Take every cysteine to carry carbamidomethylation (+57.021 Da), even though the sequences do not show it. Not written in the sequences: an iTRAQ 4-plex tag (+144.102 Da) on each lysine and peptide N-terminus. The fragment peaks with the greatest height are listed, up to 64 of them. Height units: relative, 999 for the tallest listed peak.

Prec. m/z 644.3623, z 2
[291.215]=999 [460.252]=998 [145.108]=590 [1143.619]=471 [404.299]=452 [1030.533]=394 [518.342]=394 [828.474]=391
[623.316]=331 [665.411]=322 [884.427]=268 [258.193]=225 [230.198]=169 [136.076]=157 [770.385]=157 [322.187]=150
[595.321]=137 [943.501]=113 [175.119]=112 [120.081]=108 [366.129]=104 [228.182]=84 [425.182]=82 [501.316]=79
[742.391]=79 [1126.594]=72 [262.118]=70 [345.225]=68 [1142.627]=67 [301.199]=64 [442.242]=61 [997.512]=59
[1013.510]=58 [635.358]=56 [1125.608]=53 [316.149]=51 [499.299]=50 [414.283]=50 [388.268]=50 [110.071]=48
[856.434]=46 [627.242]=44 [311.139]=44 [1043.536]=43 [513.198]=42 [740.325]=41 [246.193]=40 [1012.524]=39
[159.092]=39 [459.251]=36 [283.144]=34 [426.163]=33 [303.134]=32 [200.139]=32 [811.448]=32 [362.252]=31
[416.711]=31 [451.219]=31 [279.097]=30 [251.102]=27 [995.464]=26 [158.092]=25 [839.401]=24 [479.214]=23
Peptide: LSDYFNIK (prob. 0.99)
Mods: only the fixed ones; Mass error: -1.1 ppm; Explained intensity: 80%; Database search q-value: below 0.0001; Protein match: Sperm equatorial segment protein 1 (Spesp1, Q9D5A0); Species: Mus musculus; Order taken from the database: none
Explained peaks:
[291.215]=999[y_1] [460.252]=998[b_3] [145.108]=590[cleaved tag] [1143.619]=471[?] [404.299]=452[y_2] [1030.533]=394[y_7] [518.342]=394[y_3] [828.474]=391[y_5]
[623.316]=331[b_4] [665.411]=322[y_4] [884.427]=268[b_6] [258.193]=225[b_1] [230.198]=169[a_1] [136.076]=157[immonium Y] [770.385]=157[b_5] [322.187]=150[?]
[595.321]=137[a_4] [943.501]=113[y_6] [175.119]=112[?] [120.081]=108[immonium F] [366.129]=104[SDY internal] [228.182]=84[?] [425.182]=82[YFN internal] [501.316]=79[y_3-NH3]
[742.391]=79[a_5] [1126.594]=72[?] [262.118]=70[FN internal] [345.225]=68[b_2] [1142.627]=67[?] [301.199]=64[?] [442.242]=61[b_3-H2O] [997.512]=59[b_7]
[1013.510]=58[y_7-NH3] [635.358]=56[precursor-H2O^2] [1125.608]=53[?] [316.149]=51[?] [499.299]=50[?] [414.283]=50[?] [388.268]=50[?] [110.071]=48[?]
[856.434]=46[a_6] [627.242]=44[?] [311.139]=44[YF internal] [1043.536]=43[?] [513.198]=42[SDYF internal] [740.325]=41[?] [246.193]=40[?] [1012.524]=39[y_7-H2O]
[159.092]=39[?] [459.251]=36[?] [283.144]=34[YF-CO internal] [426.163]=33[DYF internal] [303.134]=32[?] [200.139]=32[?] [811.448]=32[y_5-NH3] [362.252]=31[?]
[416.711]=31[?] [451.219]=31[?] [279.097]=30[DY internal] [251.102]=27[DY-CO internal] [995.464]=26[?] [158.092]=25[?] [839.401]=24[?] [479.214]=23[?]

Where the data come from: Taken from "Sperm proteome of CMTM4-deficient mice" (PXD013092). The sample comes from Mus musculus. Recorded for this sample: material: sperm; itraq mix: Cmtm4 knockout and wild type. The digest was prepared with trypsin. The mass spectrometer was Q Exactive.